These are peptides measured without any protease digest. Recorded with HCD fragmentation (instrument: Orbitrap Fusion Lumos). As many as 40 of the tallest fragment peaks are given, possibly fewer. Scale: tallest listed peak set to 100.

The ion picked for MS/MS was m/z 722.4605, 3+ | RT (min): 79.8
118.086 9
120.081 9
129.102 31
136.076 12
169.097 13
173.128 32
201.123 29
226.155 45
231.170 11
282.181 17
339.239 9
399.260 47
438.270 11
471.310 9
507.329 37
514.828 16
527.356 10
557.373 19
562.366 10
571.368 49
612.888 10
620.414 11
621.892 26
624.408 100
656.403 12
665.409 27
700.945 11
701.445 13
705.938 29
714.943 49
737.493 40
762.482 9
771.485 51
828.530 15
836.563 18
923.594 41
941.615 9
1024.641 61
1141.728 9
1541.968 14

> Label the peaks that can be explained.
118.086 y1+ +V, 231.170 y2+ +L, 399.260 y4+ +PA, 527.356 y5+ +K, 624.408 y6+ +P, 737.493 y7+ +L, 836.563 y8+ +V, 923.594 y9+ +S, 1024.641 y10+ +T, 705.938 y14++, 201.123 b2+ +SL, 514.828 b10++, 1141.728 b11+ +I, 571.368 b11++, 621.892 b12++ +T, 665.409 b13++ +S, 714.943 b14++ +V, 1541.968 b15+ +L, 771.485 b15++, 562.366 b11-H2O++, 612.888 b12-H2O++, 656.403 b13-H2O++, 762.482 b15-H2O++, 173.128 a2+, 169.097 int. PA, 226.155 int. PK, 282.181 int. PAL, 339.239 int. LPK, 507.329 int. PKPAL

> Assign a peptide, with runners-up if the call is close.
SLIKKGKATTITSVLPKPALV
Confidence in the match: secure

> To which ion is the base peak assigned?
m/z 624.408 is y6+: the last 6 residues (PKPALV), charge 1+.

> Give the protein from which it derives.
Carbamoyl-phosphate synthase [ammonia], mitochondrial (CPS1, P31327), residues 396 to 416.